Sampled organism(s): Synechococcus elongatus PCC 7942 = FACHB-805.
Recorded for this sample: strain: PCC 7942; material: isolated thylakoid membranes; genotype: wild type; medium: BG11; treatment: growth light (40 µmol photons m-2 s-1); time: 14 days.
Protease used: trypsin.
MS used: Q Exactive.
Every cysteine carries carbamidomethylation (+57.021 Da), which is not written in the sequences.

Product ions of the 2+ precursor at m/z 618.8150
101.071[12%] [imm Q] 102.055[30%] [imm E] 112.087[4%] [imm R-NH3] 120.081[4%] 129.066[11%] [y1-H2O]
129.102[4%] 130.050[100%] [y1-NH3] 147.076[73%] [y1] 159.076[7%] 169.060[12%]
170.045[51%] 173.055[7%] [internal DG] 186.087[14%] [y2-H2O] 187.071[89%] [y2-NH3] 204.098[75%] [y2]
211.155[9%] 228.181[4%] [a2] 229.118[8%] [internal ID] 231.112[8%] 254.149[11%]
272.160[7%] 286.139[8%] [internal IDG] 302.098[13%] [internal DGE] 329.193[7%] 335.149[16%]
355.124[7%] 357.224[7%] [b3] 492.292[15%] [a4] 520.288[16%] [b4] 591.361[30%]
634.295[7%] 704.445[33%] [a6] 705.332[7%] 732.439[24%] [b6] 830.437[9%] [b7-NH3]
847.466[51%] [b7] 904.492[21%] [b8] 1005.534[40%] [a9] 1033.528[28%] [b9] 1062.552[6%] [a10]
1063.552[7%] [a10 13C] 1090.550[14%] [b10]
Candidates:
#1 RVTYVIDGEGQ (prob. 99%)
Intensity explained: 79%
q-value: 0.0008
Protein: thioredoxin-dependent peroxiredoxin (Synpcc7942_2180, Q31L59)
Protein's organism: Synechococcus elongatus
Observed mass: 1235.615 Da
Cleavage: one end was not made by the enzyme
Order not fixed by the main ion series: R1-T3, V5-I6